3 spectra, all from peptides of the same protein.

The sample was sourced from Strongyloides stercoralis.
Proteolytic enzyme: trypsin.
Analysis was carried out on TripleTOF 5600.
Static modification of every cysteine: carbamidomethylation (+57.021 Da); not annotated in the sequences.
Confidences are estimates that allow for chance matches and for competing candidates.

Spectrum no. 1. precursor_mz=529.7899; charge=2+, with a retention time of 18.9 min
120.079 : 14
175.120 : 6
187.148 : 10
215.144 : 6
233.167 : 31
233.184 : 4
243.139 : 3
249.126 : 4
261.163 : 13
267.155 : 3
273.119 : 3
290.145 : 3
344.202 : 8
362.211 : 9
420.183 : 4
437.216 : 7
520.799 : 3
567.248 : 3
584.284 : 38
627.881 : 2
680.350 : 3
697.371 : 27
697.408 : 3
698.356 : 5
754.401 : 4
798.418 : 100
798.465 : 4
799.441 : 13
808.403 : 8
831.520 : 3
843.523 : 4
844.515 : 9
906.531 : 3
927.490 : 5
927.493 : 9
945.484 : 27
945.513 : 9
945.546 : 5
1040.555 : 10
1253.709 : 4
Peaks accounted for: 175.120: y1; 290.145: y2; 437.216: y3; 584.284: y4; 697.371: y5; 798.418: y6; 945.484: y7; 261.163: b2; 362.211: b3; 273.119: y2-NH3; 420.183: y3-NH3; 567.248: y4-NH3; 680.350: y5-NH3; 927.490: y7-H2O; 344.202: b3-H2O; 233.167: a2; 249.126: internal-FT; 120.079: imm F
Best candidate: IFTLFFDR
Assignment confidence: 99%

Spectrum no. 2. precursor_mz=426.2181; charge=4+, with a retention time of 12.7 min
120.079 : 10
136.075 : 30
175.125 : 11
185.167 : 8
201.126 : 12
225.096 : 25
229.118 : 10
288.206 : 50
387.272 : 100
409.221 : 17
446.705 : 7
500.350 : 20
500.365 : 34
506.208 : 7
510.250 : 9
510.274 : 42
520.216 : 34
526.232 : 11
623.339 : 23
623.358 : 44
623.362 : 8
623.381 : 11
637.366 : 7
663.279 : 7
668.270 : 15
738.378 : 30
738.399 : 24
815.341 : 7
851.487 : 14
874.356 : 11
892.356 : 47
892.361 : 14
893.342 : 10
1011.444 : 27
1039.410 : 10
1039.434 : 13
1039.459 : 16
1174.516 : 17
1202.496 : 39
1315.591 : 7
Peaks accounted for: 288.206: y2; 387.272: y3; 500.350: y4; 225.096: b2; 526.232: b5; 663.279: b6; 892.356: b8; 1039.434: b9; 520.216: b9^2; 1202.496: b10; 1315.591: b11; 874.356: b8-H2O; 120.079: imm F; 136.075: imm Y
Best candidate: SHSVDHNDFYLVIR
Assignment confidence: 99%

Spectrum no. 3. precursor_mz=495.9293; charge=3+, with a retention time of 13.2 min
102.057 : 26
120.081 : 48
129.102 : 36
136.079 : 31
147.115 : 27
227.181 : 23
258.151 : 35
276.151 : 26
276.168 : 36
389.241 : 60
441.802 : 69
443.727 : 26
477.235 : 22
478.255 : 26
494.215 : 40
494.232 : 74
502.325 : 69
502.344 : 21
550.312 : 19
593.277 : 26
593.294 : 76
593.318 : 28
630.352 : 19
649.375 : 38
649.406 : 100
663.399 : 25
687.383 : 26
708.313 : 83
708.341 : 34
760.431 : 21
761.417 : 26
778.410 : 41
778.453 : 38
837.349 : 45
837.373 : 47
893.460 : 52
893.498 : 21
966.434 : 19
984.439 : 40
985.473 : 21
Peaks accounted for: 147.115: y1; 276.151: y2; 389.241: y3; 502.325: y4; 893.460: y7; 494.232: b4; 593.294: b5; 708.313: b6; 837.373: b7; 984.439: b8; 129.102: y1-H2O; 760.431: y6-H2O; 761.417: y6-NH3; 966.434: b8-H2O; 102.057: imm E; 120.081: imm F
Best candidate: KYSDVDEFLIEK
Assignment confidence: 90%

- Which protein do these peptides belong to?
  EF-hand domain-containing protein (A0A0K0EMQ9).

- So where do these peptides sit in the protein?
  KYSDVDEFLIEK (12-23), IFTLFFDR (27-34), SHSVDHNDFYLVIR (37-50).

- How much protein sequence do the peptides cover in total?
  34 of 201 residues covered (17%).